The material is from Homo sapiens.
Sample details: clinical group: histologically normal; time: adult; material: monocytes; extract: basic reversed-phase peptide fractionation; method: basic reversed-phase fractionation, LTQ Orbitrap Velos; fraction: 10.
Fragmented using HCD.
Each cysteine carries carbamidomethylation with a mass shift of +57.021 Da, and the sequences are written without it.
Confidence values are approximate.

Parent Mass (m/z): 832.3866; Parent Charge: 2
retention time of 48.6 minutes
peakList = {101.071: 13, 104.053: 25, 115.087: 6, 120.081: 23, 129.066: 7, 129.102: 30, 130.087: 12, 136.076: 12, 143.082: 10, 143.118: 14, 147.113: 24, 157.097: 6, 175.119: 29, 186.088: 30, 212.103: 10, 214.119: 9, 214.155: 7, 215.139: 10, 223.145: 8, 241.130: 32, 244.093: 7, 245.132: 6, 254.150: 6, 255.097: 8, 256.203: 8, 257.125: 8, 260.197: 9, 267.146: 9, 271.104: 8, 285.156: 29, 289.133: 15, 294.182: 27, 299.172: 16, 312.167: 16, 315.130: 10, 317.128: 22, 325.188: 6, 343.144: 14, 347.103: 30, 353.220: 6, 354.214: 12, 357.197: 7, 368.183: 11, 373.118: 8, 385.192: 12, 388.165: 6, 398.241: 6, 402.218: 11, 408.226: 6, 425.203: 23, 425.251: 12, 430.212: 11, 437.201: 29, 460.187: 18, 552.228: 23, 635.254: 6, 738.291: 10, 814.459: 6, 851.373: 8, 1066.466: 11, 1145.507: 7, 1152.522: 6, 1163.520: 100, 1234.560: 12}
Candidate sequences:
#1 AGGMLAPGGTLADDMMR 0.99
Modifications: none
Molecular formula: C67H114N20O23S3
Monoisotopic mass: 1662.7528 Da
Matched intensity: 40%
Bonds covered: 11 of 16
Source protein: eIF5-mimic protein 2 (BZW1, Q7L1Q6)
Location: 76-92
Protein's organism: Homo sapiens
Precursor neutral mass: 1662.759 Da
Peak annotations: 101.071 a(2) | 104.053 imm(M) | 129.066 b(2) | 175.119 y(1) | 186.088 b(3) | 212.103 int(PGG) | 289.133 y(2)-NH3 | 317.128 b(4) | 402.218 a(5) | 430.212 b(5) | 437.201 y(3) | 552.228 y(4) | 738.291 y(6) | 851.373 y(7) | 1066.466 y(10) | 1145.507 y(11)-H2O | 1163.520 y(11) | 1234.560 y(12)